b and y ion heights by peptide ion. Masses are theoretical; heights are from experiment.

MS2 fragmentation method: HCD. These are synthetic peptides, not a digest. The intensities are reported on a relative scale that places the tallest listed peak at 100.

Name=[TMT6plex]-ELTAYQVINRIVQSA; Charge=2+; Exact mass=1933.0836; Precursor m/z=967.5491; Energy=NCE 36
MZ | rel_int [%] | Annotation
305.146 | 8 | y3
359.213 | 100 | b1
472.297 | 48 | b2
573.345 | 45 | b3
644.382 | 52 | b4
673.399 | 7 | y6
709.404 | 33 | b10++
765.946 | 24 | b11++
787.442 | 13 | y7
788.446 | 3 | y14++
807.445 | 34 | b5
815.480 | 27 | b12++
879.509 | 36 | b13++
900.526 | 18 | y8
923.025 | 17 | b14++
935.504 | 47 | b6
999.595 | 17 | y9
1034.572 | 37 | b7
1127.653 | 28 | y10
1147.656 | 14 | b8
1261.699 | 5 | b9
1290.716 | 29 | y11
1361.754 | 28 | y12
1462.801 | 28 | y13
1575.885 | 19 | y14
$$$$

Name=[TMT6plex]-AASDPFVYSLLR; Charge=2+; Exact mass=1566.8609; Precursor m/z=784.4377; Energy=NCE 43
MZ | rel_int [%] | Annotation
175.119 | 39 | y1
288.203 | 5 | y2
301.207 | 31 | b1
372.244 | 17 | b2
401.287 | 5 | y3
459.276 | 13 | b3
488.319 | 5 | y4
574.303 | 87 | b4
651.382 | 5 | y5
671.356 | 13 | b5
750.451 | 2 | y6
818.425 | 34 | b6
897.519 | 2 | y7
917.493 | 13 | b7
994.572 | 100 | y8
1167.588 | 2 | b9
1267.668 | 4 | y11
$$$$

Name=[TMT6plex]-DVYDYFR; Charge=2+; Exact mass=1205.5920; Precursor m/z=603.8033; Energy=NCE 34
MZ | rel_int [%] | Annotation
175.119 | 42 | y1
322.187 | 5 | y2
345.197 | 27 | b1
444.266 | 19 | b2
485.251 | 69 | y3
600.278 | 3 | y4
607.329 | 11 | b3
722.356 | 100 | b4
763.341 | 7 | y5
862.409 | 27 | y6
885.419 | 25 | b5
1032.488 | 7 | b6
$$$$

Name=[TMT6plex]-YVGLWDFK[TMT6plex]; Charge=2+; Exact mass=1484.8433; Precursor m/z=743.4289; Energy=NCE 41
MZ | rel_int [%] | Annotation
376.276 | 35 | y1
393.234 | 100 | b1
492.302 | 40 | b2
523.344 | 92 | y2
549.323 | 60 | b3
638.371 | 27 | y3
662.407 | 39 | b4
824.450 | 22 | y4
848.487 | 9 | b5
937.534 | 7 | y5
963.514 | 36 | b6
994.556 | 21 | y6
1093.624 | 14 | y7
1110.582 | 4 | b7
$$$$

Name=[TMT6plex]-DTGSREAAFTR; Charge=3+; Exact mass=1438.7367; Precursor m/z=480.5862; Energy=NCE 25
MZ | rel_int [%] | Annotation
175.119 | 20 | y1
276.167 | 4 | y2
345.197 | 50 | b1
373.703 | 16 | b5++
423.235 | 6 | y3
438.225 | 7 | b6++
446.245 | 2 | b2
469.246 | 5 | y8++
473.743 | 2 | b7++
494.272 | 10 | y4
497.757 | 3 | y9++
503.266 | 5 | b3
509.262 | 10 | b8++
548.281 | 100 | y10++
565.309 | 11 | y5
582.796 | 21 | b9++
590.298 | 4 | b4
633.320 | 31 | b10++
694.352 | 13 | y6
$$$$

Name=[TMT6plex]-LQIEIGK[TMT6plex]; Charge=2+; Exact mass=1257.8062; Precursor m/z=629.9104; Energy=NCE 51
MZ | rel_int [%] | Annotation
343.254 | 93 | b1
376.276 | 15 | y1
433.297 | 32 | y2
471.313 | 100 | b2
546.381 | 16 | y3
584.397 | 20 | b3
675.424 | 8 | y4
713.440 | 26 | b4
788.508 | 4 | y5
$$$$

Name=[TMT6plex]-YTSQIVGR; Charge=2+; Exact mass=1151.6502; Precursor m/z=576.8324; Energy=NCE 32
MZ | rel_int [%] | Annotation
175.119 | 56 | y1
232.140 | 13 | y2
331.209 | 9 | y3
393.234 | 43 | b1
444.293 | 8 | y4
494.281 | 17 | b2
572.352 | 6 | y5
581.313 | 12 | b3
659.383 | 21 | y6
709.372 | 100 | b4
760.431 | 68 | y7
822.456 | 94 | b5
921.524 | 43 | b6
978.546 | 38 | b7
$$$$

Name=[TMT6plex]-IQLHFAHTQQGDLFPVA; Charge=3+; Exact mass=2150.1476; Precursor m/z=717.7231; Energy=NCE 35
MZ | rel_int [%] | Annotation
189.123 | 6 | y2
286.176 | 41 | y3
343.254 | 5 | b1
361.232 | 3 | b4++
433.245 | 2 | y4
434.766 | 2 | b5++
470.284 | 3 | b6++
471.313 | 6 | b2
538.814 | 7 | b7++
584.397 | 7 | b3
589.338 | 7 | b8++
653.367 | 13 | b9++
717.396 | 21 | b10++
721.456 | 9 | b4
745.907 | 7 | b11++
803.420 | 100 | b12++
859.962 | 30 | b13++
868.524 | 8 | b5
933.497 | 8 | b14++
939.561 | 10 | b6
1076.620 | 5 | b7
1177.668 | 2 | b8
$$$$

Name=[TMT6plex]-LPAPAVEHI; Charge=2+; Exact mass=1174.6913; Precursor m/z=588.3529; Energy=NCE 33
MZ | rel_int [%] | Annotation
269.161 | 100 | y2
343.254 | 57 | b1
398.203 | 21 | y3
440.307 | 2 | b2
497.272 | 5 | y4
511.344 | 27 | b3
522.806 | 54 | b8++
665.362 | 8 | y6
679.434 | 33 | b5
778.502 | 27 | b6
833.452 | 13 | y8
907.545 | 71 | b7
$$$$

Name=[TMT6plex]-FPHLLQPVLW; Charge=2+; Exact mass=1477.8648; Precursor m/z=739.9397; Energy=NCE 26
MZ | rel_int [%] | Annotation
205.097 | 4 | y1
318.181 | 16 | y2
377.239 | 4 | b1
419.263 | 9 | b5++
474.291 | 1 | b2
483.292 | 94 | b6++
514.302 | 41 | y4
531.819 | 21 | b7++
581.353 | 100 | b8++
611.350 | 8 | b3
637.895 | 68 | b9++
642.361 | 6 | y5
724.434 | 13 | b4
837.518 | 33 | b5
965.577 | 93 | b6
1102.641 | 2 | y9
1161.698 | 11 | b8
1274.782 | 3 | b9
$$$$

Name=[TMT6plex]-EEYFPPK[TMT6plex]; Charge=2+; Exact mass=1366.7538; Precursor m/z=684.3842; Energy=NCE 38
MZ | rel_int [%] | Annotation
359.213 | 24 | b1
376.276 | 52 | y1
473.328 | 34 | y2
488.255 | 50 | b2
570.381 | 100 | y3
651.319 | 58 | b3
717.450 | 16 | y4
798.387 | 49 | b4
880.513 | 4 | y5
895.440 | 4 | b5
1009.556 | 4 | y6
$$$$

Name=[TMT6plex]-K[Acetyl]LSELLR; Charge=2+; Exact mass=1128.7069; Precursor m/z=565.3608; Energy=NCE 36
MZ | rel_int [%] | Annotation
175.119 | 100 | y1
288.203 | 5 | y2
365.221 | 2 | b4++
400.276 | 41 | b1
401.287 | 39 | y3
421.763 | 2 | b5++
513.360 | 23 | b2
530.330 | 3 | y4
600.392 | 15 | b3
617.362 | 14 | y5
729.434 | 95 | b4
730.446 | 61 | y6
842.518 | 68 | b5
955.603 | 26 | b6
$$$$

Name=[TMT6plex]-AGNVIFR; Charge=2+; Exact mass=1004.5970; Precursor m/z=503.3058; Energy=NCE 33
MZ | rel_int [%] | Annotation
175.119 | 79 | y1
301.207 | 11 | b1
322.187 | 8 | y2
358.229 | 4 | b2
435.271 | 5 | y3
472.272 | 41 | b3
534.340 | 3 | y4
571.340 | 100 | b4
648.383 | 3 | y5
684.424 | 75 | b5
705.404 | 16 | y6
831.493 | 22 | b6
$$$$

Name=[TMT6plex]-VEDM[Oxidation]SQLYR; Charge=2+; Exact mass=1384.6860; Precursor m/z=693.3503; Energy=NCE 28
MZ | rel_int [%] | Annotation
175.119 | 60 | y1
329.239 | 41 | b1
338.182 | 8 | y2
451.266 | 5 | y3
458.281 | 23 | b2
573.308 | 100 | b3
579.325 | 9 | y4
666.357 | 8 | y5
720.344 | 4 | b4
807.376 | 3 | b5
813.392 | 19 | y6
928.419 | 3 | y7
935.434 | 6 | b6
1048.518 | 6 | b7
1057.462 | 5 | y8
$$$$